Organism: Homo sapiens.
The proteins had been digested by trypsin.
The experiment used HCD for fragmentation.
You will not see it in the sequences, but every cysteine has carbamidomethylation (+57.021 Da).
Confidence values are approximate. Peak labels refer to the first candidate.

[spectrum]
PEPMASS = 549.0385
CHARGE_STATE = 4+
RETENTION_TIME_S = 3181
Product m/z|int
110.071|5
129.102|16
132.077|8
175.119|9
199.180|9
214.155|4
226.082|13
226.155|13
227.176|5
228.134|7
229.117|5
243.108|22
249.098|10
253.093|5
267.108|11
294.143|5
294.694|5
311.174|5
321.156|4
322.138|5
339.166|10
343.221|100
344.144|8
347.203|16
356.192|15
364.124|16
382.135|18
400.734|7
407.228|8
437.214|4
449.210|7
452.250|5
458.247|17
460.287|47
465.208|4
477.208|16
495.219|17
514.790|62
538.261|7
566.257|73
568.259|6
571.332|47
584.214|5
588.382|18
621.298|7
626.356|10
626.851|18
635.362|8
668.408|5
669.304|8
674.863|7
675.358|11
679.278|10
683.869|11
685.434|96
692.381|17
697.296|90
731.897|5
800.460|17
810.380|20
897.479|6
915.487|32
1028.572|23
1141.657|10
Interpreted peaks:
mz,ion
175.119,y1
347.203,y3
460.287,y4
588.382,y5
294.694,y5^2
685.434,y6
343.221,y6^2
800.460,y7
400.734,y7^2
915.487,y8
458.247,y8^2
1028.572,y9
514.790,y9^2
1141.657,y10
571.332,y10^2
635.362,y11^2
692.381,y12^2
267.108,b2
382.135,b3
495.219,b4
566.257,b5
697.296,b6
810.380,b7
668.408,y6-NH3
897.479,y8-H2O
626.356,y11-H2O^2
626.851,y11-NH3^2
683.869,y12-NH3^2
249.098,b2-H2O
364.124,b3-H2O
477.208,b4-H2O
538.261,a5
669.304,a6
199.180,internal LL-CO
226.155,internal PK
227.176,internal LL
228.134,internal IN
229.117,internal DL
243.108,internal NQ
253.093,internal HD
344.144,internal LDD
356.192,internal INQ
437.214,internal HDLA
110.071,H immonium
Top hit: EHDLAMINQLLDDPKLTAR - 99%
Modified residues: none; Precursor error: -0.5 ppm; Share of listed intensity explained: 87%; Cleavages seen: 16 of 18; Observed mass: 2192.125 Da